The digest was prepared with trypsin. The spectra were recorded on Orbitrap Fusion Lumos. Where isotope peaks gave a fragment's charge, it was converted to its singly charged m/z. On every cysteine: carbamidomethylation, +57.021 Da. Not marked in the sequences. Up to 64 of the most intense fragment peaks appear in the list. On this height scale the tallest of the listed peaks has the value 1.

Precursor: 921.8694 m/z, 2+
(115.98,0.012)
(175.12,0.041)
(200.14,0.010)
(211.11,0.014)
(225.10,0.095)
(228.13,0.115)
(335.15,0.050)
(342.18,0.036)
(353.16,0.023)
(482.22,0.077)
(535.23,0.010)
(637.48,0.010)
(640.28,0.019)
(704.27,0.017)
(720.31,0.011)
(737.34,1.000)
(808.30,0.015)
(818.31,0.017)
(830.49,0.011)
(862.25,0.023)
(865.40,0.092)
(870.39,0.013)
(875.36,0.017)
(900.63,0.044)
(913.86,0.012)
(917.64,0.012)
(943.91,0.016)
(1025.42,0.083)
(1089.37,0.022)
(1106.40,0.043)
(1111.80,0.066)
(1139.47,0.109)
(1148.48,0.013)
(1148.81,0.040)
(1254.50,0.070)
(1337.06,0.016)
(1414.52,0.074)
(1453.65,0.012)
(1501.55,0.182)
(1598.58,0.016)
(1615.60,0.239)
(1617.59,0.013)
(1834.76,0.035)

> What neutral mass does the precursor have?
Using (m/z − 1.00728) × 2, the mass is 1841.724 Da.

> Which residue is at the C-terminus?
Arginine, R.

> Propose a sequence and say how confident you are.
VQNSCDNCQPGTFCR (prob. 0.99)

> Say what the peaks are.
175.12 y1
200.14 a2
211.11 b2-17
228.13 b2
335.15 y2
342.18 b3
482.22 y3
640.28 y5
704.27 b6
720.31 y6-17
737.34 y6
808.30 y13^2
818.31 b7
865.40 y7
1025.42 y8
1089.37 b9-17
1106.40 b9
1139.47 y9
1254.50 y10
1414.52 y11
1501.55 y12
1598.58 y13-17
1615.60 y13

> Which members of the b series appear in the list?
b2, b3, b6, b7 and b9.

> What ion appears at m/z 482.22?
The identity of the m/z 482.22 peak is y3: the last 3 residues (FCR), charge 1+.

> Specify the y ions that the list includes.
y1, y2, y3, y5, y6, y7, y8, y9, y10, y11, y12 and y13.